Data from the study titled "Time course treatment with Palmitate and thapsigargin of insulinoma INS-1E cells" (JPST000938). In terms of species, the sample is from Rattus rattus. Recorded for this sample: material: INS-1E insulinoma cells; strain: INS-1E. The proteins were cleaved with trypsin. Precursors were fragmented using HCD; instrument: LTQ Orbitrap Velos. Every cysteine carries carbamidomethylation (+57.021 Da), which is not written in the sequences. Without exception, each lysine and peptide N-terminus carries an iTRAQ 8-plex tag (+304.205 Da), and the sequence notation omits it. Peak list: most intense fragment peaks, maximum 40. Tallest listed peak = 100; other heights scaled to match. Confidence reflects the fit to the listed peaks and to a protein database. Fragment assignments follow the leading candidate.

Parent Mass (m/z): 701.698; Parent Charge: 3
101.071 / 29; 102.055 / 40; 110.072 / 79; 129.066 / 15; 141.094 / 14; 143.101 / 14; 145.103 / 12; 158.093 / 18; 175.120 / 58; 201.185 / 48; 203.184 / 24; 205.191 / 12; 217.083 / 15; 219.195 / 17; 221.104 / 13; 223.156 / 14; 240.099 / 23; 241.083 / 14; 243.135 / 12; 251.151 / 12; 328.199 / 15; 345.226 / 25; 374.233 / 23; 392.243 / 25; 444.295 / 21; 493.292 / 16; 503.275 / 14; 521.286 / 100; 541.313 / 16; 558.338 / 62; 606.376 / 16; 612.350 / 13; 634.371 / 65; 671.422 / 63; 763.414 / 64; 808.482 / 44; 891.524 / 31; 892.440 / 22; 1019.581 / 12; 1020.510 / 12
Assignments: Imm-Q at 101.07, Imm-E at 102.06, Imm-H at 110.07, y1-NH3+ at 158.09, y1+ at 175.12, internal HL-CO at 223.16, internal EL at 243.14, internal HL at 251.15, y3-NH3+ at 328.20, y3+ at 345.23, b1+ at 392.24, y4+ at 444.30, a2+ at 493.29, b2-H2O+ at 503.28, b2+ at 521.29, y5-NH3+ at 541.31, y5+ at 558.34, a3+ at 606.38, b3+ at 634.37, y6+ at 671.42, b4+ at 763.41, y7+ at 808.48, y8-CH4SO+ at 891.52, y9-CH4SO+ at 1019.58, b6+ at 1020.51
Top candidate: SELEEQQM(ox)HLNVGLR
Estimated probability: 0.99
Modified residues: oxidation on M8 | Molecular formula: C81[13C]7H147N26[15N]O30S | Calculated mass: 2102.0733 Da